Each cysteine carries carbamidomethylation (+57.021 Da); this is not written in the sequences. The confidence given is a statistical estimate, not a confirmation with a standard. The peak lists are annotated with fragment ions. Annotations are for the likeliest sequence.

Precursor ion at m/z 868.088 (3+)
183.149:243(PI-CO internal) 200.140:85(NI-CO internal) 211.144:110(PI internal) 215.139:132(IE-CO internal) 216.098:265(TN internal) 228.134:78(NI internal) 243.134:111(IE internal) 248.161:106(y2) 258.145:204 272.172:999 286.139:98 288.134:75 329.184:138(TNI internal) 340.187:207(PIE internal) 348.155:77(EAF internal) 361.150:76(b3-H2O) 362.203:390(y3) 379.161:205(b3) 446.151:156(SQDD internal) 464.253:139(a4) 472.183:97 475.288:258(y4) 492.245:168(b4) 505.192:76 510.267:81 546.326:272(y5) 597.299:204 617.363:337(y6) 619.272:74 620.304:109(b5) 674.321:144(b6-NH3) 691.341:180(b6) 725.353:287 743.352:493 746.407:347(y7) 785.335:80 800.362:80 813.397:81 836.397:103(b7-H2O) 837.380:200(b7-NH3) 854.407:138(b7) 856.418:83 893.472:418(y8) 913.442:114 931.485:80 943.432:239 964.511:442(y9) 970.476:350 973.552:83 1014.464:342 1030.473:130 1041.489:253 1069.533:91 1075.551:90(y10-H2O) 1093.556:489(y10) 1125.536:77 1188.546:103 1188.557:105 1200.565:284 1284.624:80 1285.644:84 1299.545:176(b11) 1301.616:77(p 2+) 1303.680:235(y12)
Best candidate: YTNIQAYSQDDPIEAFEAAINTK (good)
Mods: none | Molecular formula: C115H172N28O41 | Theoretical neutral mass: 2601.2235 Da | Matched intensity: 55% | Bond coverage: 15 of 22 | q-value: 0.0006 | Residues the ladder does not order: Y1-N3, S8-D11, P12-I13, T22-K23

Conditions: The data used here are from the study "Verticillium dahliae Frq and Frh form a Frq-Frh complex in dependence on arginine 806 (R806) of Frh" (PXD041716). The specimen is from Verticillium dahliae JR2. Sample details: strain: JR2; material: mycelium; medium: simulated xylem medium; time: 2 days; extract: GFP pull-down eluate. Digest: trypsin. The instrument was Q Exactive HF. Processing: isotope clusters collapsed and converted to charge 1; other peaks left as measured.